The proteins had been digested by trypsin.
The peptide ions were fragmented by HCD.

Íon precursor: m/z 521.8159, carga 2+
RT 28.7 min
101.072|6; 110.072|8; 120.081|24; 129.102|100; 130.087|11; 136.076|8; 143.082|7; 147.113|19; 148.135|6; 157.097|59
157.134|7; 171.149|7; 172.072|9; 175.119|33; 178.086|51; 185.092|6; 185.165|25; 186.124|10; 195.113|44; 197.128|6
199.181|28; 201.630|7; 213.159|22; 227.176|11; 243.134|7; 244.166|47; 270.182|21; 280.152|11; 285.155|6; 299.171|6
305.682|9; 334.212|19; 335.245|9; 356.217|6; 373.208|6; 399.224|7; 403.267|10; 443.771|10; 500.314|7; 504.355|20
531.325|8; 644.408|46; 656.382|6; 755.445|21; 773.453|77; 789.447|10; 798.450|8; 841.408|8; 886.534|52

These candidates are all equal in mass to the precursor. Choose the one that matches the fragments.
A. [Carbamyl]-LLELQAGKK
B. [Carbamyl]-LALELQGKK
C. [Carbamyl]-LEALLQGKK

A
The b and y ion matches total 10 for A, 4 for B and 4 for C.

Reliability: very likely
Fragment assignments: immonium Q = 101.07, a1 = 129.10, y1-NH3 = 130.09, y1 = 147.11, b1 = 157.10, internal GK = 186.12, internal LE = 243.13, b2 = 270.18, internal LEL = 356.22, b3 = 399.22, y4 = 403.27, y8(2+) = 443.77, y5 = 531.33, y6 = 644.41, y7-H2O = 755.45, y7 = 773.45, y8 = 886.53